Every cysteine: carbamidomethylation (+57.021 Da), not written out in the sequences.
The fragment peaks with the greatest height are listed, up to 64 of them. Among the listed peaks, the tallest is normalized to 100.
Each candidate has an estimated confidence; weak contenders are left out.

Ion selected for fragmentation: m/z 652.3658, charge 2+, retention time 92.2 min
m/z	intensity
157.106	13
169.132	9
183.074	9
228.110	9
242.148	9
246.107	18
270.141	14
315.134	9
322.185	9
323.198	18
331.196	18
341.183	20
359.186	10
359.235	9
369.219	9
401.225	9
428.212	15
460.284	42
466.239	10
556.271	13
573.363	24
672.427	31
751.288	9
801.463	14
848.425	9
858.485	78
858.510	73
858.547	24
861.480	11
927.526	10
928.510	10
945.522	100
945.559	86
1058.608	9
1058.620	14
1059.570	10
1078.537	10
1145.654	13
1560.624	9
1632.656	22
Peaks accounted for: 359.235 = y3+ +AIR, 460.284 = y4+ +T, 573.363 = y5+ +L, 672.427 = y6+ +V, 801.463 = y7+ +E, 858.510 = y8+ +G, 945.522 = y9+ +S, 1058.620 = y10+ +I, 1145.654 = y11+ +S, 246.107 = b3+ +ASS, 359.186 = b4+ +I, 157.106 = y1-H2O+, 927.526 = y9-H2O+, 928.510 = y9-NH3+, 341.183 = b4-H2O+, 428.212 = b5-H2O+, 331.196 = a4+
Candidates:
1. ASSISGEVLTAIR (high)
Mods: none; Elemental formula: C55H98N16O20; Theoretical neutral mass: 1302.7143 Da; Backbone bonds with an ion: 9 of 12; Order taken from the database: A1-S2, A11-R13

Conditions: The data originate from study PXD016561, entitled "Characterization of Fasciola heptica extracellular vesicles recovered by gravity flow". The sample material stems from Fasciola hepatica. Recorded for this sample: material: extracellular vesicles from excretory-secretory products; time: adult stage, 5 h culture; extract: gravity flow dialysis isolation. Peptides were produced with trypsin as the protease.